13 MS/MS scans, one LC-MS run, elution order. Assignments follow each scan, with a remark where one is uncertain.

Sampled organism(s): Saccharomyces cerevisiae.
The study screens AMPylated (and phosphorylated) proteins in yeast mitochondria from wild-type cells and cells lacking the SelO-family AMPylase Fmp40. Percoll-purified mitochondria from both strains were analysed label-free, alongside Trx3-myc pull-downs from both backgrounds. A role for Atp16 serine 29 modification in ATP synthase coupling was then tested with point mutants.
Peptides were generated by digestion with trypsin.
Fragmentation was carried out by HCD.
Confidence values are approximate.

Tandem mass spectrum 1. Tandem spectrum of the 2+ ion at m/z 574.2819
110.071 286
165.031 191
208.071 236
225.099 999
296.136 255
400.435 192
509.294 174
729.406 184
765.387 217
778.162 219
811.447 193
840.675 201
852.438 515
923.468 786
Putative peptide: SHASAVTSMTR (confidence 0.90)
Formula: C45H78N16O17S
Marked peaks: 765.387 is y7, 852.438 is y8, 923.468 is y9, 225.099 is b2, 296.136 is b3, 110.071 is imm H

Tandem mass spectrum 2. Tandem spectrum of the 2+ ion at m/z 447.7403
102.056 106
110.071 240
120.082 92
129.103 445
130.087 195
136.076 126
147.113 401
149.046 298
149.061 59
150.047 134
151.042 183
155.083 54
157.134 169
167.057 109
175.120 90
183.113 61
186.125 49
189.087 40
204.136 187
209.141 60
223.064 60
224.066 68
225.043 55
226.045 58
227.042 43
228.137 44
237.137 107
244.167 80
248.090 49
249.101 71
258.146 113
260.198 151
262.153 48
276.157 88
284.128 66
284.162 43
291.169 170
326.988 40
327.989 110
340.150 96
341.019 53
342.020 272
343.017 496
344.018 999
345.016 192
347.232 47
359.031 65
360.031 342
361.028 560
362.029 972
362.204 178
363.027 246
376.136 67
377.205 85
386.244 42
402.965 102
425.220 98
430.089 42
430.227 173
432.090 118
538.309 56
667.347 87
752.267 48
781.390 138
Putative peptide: LNELYSR (confidence 0.90)
Formula: C39H63N11O13
Marked peaks: 175.120 is y1, 262.153 is y2, 425.220 is y3, 538.309 is y4, 667.347 is y5, 781.390 is y6, 228.137 is b2, 340.150 is b3-NH3, 102.056 is imm E, 136.076 is imm Y

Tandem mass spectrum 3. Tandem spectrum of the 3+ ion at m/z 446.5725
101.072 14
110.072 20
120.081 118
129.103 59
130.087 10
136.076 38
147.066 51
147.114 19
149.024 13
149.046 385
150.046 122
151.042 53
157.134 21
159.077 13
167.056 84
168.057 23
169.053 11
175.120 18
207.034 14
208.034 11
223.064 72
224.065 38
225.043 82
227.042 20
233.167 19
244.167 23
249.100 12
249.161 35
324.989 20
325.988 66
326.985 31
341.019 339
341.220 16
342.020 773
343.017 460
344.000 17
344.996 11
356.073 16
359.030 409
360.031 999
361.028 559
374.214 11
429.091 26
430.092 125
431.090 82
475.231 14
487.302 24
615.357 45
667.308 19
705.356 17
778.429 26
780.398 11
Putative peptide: FLKPM[+15.9949]MATASPK (confidence 0.75); alternatively FLKPMM[+15.9949]ATASPK (confidence 0.10)
The fragments leave the site open.
Marked peaks for the first candidate: 147.114 is y1, 244.167 is y2, 705.356 is y7, 475.231 is y9++, 129.103 is y1-H2O, 130.087 is y1-NH3, 233.167 is a2, 120.081 is imm F

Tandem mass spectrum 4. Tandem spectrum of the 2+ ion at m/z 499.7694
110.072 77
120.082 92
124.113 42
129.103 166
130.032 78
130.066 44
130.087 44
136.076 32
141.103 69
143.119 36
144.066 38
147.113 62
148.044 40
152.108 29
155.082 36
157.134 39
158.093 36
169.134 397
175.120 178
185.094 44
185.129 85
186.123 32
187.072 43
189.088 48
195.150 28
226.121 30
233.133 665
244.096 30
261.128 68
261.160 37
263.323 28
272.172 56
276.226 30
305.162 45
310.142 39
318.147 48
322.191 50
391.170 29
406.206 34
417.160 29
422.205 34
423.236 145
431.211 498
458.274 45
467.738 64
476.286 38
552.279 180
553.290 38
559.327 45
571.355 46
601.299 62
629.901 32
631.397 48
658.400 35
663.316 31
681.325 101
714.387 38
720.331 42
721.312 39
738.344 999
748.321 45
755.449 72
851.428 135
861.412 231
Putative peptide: ENPSISVPR (confidence 0.90)
Formula: C42H71N13O15
Marked peaks: 175.120 is y1, 272.172 is y2, 458.274 is y4, 571.355 is y5, 658.400 is y6, 755.449 is y7, 244.096 is b2, 158.093 is y1-NH3

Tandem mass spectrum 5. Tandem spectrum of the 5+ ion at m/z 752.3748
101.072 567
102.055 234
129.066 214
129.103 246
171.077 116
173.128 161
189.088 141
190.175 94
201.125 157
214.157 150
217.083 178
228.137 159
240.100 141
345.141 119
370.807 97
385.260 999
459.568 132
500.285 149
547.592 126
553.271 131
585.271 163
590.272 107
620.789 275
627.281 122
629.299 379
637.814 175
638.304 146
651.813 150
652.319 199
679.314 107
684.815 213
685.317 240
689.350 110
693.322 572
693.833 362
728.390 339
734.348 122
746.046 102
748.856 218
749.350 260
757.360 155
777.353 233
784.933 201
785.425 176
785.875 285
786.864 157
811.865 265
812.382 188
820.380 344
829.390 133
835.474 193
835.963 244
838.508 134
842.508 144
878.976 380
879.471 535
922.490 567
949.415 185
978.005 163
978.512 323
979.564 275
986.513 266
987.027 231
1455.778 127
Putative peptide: QLQAQHHPDMAQQGSEQSSTLNQAYHTLKDPLR (confidence 0.90)
Formula: C158H249N51O54S
Marked peaks: 385.260 is y3, 500.285 is y4, 842.508 is y7, 979.564 is y8, 1455.778 is y12, 728.390 is y12++, 784.933 is y13++, 835.474 is y14++, 878.976 is y15++, 922.490 is y16++, 986.513 is y17++, 629.299 is b11++, 693.322 is b12++, 757.360 is b13++, 785.875 is b14++, 829.390 is b15++, 978.005 is y17-NH3++, 689.350 is b6-NH3, 585.271 is b10-NH3++, 620.789 is b11-NH3++, 684.815 is b12-NH3++, 748.856 is b13-NH3++, 777.353 is b14-NH3++, 820.380 is b15-H2O++, 949.415 is b17-NH3++, 101.072 is a1, 214.157 is a2, 171.077 is int(ST-H2O), 189.088 is int(ST), 217.083 is int(SE), 228.137 is int(LN), 345.141 is int(SEQ), 102.055 is imm E, 685.317 is b12-NH3++ 13C, 879.471 is y15++ 13C, 978.512 is y17-NH3++ 13C

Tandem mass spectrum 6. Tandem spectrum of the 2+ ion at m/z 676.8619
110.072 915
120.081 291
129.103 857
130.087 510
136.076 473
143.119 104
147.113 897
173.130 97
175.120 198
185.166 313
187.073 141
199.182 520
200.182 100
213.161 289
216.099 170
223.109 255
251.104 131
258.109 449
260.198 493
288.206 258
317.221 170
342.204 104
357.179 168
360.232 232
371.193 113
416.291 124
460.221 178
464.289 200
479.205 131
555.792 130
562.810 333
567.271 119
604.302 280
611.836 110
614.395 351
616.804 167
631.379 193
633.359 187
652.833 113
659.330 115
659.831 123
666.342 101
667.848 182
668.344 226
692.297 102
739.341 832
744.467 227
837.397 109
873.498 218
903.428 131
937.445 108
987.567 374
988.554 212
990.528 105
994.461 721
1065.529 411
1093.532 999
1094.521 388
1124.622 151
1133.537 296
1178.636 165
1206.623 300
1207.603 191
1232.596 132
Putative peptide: [-17.0265]-QLNERDPTGVLK (confidence 0.90)
Formula: C58H97N17O20
Marked peaks: 147.113 is y1, 260.198 is y2, 416.291 is y4, 614.395 is y6, 739.341 is b6, 937.445 is b8, 994.461 is b9, 1093.532 is b10, 1206.623 is b11, 129.103 is y1-H2O, 130.087 is y1-NH3, 460.221 is b8-H2O++, 668.344 is p-NH3++, 357.179 is int(LNE)

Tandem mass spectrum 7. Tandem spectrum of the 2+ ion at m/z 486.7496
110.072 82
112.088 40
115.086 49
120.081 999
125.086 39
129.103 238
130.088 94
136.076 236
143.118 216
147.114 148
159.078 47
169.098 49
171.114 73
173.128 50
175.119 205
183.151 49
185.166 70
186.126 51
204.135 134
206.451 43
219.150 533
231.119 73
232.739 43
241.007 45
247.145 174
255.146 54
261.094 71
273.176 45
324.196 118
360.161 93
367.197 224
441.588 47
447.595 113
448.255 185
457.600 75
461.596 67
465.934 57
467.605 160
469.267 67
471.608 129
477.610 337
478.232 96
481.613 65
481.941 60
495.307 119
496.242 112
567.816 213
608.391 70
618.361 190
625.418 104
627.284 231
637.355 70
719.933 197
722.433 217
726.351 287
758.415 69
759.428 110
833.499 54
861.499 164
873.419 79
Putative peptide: VFVMEYGK (confidence 0.99)
Formula: C46H69N9O12S
Marked peaks: 147.114 is y1, 204.135 is y2, 367.197 is y3, 496.242 is y4, 627.284 is y5, 726.351 is y6, 873.419 is y7, 247.145 is b2, 129.103 is y1-H2O, 130.088 is y1-NH3, 186.126 is y2-H2O, 219.150 is a2, 478.232 is p-NH3++, 231.119 is int(VM), 261.094 is int(ME), 360.161 is int(VME), 120.081 is imm F, 136.076 is imm Y

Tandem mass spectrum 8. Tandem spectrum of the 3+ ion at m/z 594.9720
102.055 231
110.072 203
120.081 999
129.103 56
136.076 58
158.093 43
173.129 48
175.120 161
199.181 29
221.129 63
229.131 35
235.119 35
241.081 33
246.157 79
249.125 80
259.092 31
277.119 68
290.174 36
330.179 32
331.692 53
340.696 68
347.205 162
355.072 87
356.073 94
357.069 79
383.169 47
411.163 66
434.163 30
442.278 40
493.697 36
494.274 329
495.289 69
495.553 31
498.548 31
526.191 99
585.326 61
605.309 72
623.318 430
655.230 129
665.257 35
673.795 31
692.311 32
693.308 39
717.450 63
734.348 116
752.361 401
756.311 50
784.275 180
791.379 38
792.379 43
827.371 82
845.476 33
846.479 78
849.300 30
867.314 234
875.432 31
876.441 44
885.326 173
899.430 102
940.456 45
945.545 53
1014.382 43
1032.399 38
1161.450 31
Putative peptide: RATIHTYLATSDMFR (confidence 0.90)
Formula: C78H123N23O23S
Marked peaks: 175.120 is y1, 827.371 is y7, 940.456 is y8, 442.278 is b4, 290.174 is b5++, 340.696 is b6++, 158.093 is y1-NH3, 331.692 is b6-H2O++, 110.072 is imm H, 120.081 is imm F, 136.076 is imm Y

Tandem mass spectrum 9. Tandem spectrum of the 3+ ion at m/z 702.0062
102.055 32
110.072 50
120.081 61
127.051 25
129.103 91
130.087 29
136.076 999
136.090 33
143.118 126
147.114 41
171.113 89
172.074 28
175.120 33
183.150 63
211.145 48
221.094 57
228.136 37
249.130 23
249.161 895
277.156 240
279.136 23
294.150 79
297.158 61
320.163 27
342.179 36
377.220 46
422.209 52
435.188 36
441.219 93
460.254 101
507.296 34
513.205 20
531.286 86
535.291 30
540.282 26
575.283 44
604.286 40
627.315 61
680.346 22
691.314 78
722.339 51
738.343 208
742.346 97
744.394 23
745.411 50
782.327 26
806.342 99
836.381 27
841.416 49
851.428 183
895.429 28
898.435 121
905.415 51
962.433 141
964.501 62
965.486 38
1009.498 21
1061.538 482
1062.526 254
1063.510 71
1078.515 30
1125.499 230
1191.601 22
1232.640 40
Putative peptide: EFNTGHNLLLENPEDSFK (confidence 0.90)
Formula: C93H138N24O32
Marked peaks: 147.114 is y1, 722.339 is y6, 836.381 is y7, 1078.515 is y9, 1191.601 is y10, 129.103 is y1-H2O, 130.087 is y1-NH3, 277.156 is y2-NH3, 782.327 is b7-H2O, 1009.498 is b9-NH3, 102.055 is a1, 110.072 is imm H, 120.081 is imm F
Probable second peptide in the scan: GLGNPLLYDGVER [z=2] - 171.113 is b2, 175.120 is y1, 228.136 is b3, 342.179 is b4, 460.254 is y4, 575.283 is y5, 738.343 is y6, 851.428 is y7, 1232.640 is y11

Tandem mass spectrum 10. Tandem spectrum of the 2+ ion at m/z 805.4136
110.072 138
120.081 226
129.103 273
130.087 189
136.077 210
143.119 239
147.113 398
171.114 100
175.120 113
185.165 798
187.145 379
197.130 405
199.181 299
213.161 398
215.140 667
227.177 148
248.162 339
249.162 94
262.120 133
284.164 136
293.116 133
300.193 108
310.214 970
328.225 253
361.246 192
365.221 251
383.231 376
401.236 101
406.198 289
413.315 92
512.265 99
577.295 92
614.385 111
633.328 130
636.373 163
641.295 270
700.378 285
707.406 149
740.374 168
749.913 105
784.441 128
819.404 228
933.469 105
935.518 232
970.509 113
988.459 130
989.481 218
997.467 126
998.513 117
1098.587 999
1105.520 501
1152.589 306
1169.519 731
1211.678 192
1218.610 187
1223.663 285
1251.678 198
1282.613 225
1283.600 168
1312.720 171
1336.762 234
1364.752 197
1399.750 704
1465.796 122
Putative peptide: LTLLGDEQVEM[+15.9949]FAK (confidence 0.99)
Formula: C71H116N16O24S
Marked peaks: 147.113 is y1, 365.221 is y3, 641.295 is y5, 740.374 is y6, 997.467 is y8, 1169.519 is y10, 1282.613 is y11, 215.140 is b2, 328.225 is b3, 1098.587 is b10, 129.103 is y1-H2O, 130.087 is y1-NH3, 933.469 is y8-CH4SO, 1105.520 is y10-CH4SO, 1218.610 is y11-CH4SO, 197.130 is b2-H2O, 310.214 is b3-H2O, 187.145 is a2, 120.081 is imm F

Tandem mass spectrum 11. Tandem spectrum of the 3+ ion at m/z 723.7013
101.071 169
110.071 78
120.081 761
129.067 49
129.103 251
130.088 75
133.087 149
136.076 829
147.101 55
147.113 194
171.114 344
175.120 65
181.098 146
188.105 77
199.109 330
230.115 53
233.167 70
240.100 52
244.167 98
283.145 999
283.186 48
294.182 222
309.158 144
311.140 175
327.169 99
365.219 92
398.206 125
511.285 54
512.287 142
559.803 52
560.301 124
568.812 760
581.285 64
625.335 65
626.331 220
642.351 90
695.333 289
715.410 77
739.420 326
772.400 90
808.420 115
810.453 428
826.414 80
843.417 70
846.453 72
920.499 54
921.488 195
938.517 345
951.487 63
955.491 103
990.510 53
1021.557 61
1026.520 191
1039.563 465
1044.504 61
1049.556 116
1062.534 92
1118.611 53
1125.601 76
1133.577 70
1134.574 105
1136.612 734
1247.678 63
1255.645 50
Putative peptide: NTQQLSDKEVAFINQFMR (confidence 0.90)
Formula: C94H149N27O30S
Marked peaks: 175.120 is y1, 581.285 is y4, 695.333 is y5, 808.420 is y6, 955.491 is y7, 1026.520 is y8, 1125.601 is y9, 1044.504 is b9, 188.105 is a2, 101.071 is imm Q, 120.081 is imm F

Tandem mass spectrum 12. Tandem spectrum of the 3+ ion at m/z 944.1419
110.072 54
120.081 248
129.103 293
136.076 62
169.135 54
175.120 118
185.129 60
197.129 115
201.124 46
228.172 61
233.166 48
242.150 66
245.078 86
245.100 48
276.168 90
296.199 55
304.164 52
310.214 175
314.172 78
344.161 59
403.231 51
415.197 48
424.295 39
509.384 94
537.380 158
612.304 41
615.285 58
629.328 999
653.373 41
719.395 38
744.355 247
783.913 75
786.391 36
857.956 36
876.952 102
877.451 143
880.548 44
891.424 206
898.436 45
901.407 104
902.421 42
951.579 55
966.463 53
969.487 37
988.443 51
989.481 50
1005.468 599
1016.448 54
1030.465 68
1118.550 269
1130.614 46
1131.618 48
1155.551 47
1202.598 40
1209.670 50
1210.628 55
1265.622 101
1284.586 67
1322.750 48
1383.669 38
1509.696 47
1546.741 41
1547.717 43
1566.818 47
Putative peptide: LAEIVEMIHTASLLHDDVIDHSDTR (confidence 0.90)
Formula: C121H196N34O42S
Marked peaks: 175.120 is y1, 276.168 is y2, 615.285 is y5, 966.463 is y17++, 1202.598 is y21++, 185.129 is b2, 314.172 is b3, 110.072 is imm H

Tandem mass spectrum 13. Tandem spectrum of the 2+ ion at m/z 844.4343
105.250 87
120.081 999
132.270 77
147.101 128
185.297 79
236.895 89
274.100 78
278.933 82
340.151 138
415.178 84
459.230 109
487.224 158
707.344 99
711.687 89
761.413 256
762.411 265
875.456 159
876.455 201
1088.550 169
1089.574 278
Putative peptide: [-17.0265]-QLDFINVNPSETSLK (confidence 0.90)
Formula: C75H118N18O26
Marked peaks: 761.413 is y7, 875.456 is y8, 340.151 is b3, 487.224 is b4, 459.230 is a4, 120.081 is imm F